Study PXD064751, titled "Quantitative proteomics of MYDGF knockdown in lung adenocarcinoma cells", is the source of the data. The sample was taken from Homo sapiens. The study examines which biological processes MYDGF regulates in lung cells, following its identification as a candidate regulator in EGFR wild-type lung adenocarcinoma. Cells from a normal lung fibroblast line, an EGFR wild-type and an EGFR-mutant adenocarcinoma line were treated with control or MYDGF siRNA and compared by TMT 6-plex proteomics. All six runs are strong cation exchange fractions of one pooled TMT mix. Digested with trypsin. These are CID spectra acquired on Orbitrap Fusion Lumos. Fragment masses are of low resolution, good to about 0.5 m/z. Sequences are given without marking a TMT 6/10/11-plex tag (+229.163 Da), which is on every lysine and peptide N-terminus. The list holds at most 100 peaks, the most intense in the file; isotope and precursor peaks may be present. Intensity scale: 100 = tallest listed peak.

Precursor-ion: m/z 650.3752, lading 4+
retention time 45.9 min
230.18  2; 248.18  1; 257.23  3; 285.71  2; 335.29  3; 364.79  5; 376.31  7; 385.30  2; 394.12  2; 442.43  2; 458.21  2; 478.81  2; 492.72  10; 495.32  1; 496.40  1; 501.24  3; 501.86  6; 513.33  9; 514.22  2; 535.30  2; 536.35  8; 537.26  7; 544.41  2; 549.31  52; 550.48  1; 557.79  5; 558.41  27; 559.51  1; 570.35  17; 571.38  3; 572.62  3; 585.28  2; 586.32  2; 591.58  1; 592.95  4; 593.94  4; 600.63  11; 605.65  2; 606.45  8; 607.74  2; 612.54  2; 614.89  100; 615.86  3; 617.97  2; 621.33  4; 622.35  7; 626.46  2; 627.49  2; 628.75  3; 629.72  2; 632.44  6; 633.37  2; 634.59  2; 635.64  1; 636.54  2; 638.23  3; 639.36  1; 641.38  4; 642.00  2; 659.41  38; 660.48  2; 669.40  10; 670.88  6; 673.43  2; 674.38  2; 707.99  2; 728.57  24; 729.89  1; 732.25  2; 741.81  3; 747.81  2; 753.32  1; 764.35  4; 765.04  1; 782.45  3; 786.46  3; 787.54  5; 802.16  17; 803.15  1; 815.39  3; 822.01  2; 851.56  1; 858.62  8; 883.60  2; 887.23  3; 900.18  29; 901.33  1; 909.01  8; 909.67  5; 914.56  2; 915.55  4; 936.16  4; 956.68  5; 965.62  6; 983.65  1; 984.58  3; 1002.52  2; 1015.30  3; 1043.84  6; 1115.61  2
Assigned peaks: 376.31 y1, 513.33 y2, 570.35 y3, 669.40 y4, 782.45 y5, 707.99 y11²⁺, 822.01 y13²⁺, 936.16 y15²⁺, 536.35 b7²⁺, 802.16 b12²⁺, 858.62 b13²⁺, 909.01 b14²⁺, 965.62 b15²⁺, 900.18 b14-H2O²⁺, 728.57 b11²⁺ or b4, 571.38 y3 isotope
Peptide: QRVDVEDLGVDFLTIVGHK [confident]
Calculated mass: 2597.4583 Da | Error: +5.2 ppm | Matched intensity: 26% | Backbone bonds with an ion: 11 of 18 | Protein: Selenocysteine lyase (SCLY, Q96I15) | Precursor neutral mass: 2597.472 Da